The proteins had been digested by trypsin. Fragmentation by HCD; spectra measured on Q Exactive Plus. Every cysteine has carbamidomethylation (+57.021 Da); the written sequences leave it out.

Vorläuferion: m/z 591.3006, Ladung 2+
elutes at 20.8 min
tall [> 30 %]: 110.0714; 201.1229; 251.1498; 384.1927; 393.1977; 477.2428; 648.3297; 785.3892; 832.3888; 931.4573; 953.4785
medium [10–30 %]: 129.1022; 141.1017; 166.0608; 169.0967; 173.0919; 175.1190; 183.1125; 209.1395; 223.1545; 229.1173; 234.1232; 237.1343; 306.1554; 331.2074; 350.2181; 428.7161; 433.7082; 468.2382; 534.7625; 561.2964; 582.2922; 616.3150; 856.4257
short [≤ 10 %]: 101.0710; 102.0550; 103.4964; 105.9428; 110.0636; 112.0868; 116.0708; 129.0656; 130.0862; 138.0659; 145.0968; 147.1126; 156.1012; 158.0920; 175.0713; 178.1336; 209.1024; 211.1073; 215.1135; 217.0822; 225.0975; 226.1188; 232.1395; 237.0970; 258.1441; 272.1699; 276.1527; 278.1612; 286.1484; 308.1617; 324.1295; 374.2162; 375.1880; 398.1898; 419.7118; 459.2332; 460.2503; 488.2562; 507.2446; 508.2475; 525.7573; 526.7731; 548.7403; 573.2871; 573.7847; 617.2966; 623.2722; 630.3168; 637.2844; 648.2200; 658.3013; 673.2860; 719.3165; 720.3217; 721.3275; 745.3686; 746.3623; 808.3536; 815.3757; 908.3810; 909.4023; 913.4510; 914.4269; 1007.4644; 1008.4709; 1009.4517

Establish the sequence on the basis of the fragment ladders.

The precursor appears at m/z 591.3006 with charge 2+; its neutral mass is 1180.587 Da.

y series, C-terminal residue first, counted from water plus a proton (19.018):
y1 175.1190: +156.1012 = R
y2 232.1395: +57.0205 = G
y3 331.2074: +99.0679 = V
y4 460.2503: +129.0429 = E
y5 561.2964: +101.0461 = T
y6 648.3297: +87.0333 = S
y7 785.3892: +137.0595 = H
y8 856.4257: +71.0365 = A
y9 953.4785: +97.0528 = P
From the last y ion up to MH+: 228.12 = tentatively D + L/I, or E + V, order unknown

That gives <228.12>PAHSTEVGR; these steps do not settle the rest.

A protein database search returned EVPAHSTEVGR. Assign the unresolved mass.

- EV: calculated 228.111, observed 228.12
Whole peptide: calculated 1180.584 Da, measured 1180.587.

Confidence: 99%
Ion assignments: 102.0550 (a1) | 110.0714 (imm H) | 112.0868 (imm R-NH3) | 141.1017 (internal-PA-CO) | 158.0920 (y1-NH3) | 169.0967 (internal-PA) | 175.1190 (y1) | 201.1229 (a2) | 209.1024 (internal-AH) | 211.1073 (b2-H2O) | 215.1135 (y2-NH3) | 225.0975 (internal-HS) | 229.1173 (b2) | 232.1395 (y2) | 306.1554 (internal-PAH) | 308.1617 (b3-H2O) | 331.2074 (y3) | 384.1927 (y7-H2O^2) | 393.1977 (y7^2) | 419.7118 (y8-H2O^2) | 428.7161 (y8^2) | 460.2503 (y4) | 468.2382 (y9-H2O^2) | 477.2428 (y9^2) | 526.7731 (y10^2) | 561.2964 (y5) | 582.2922 (precursor-H2O^2) | 623.2722 (internal-PAHSTE) | 630.3168 (y6-H2O) | 648.3297 (y6) | 785.3892 (y7) | 856.4257 (y8) | 953.4785 (y9)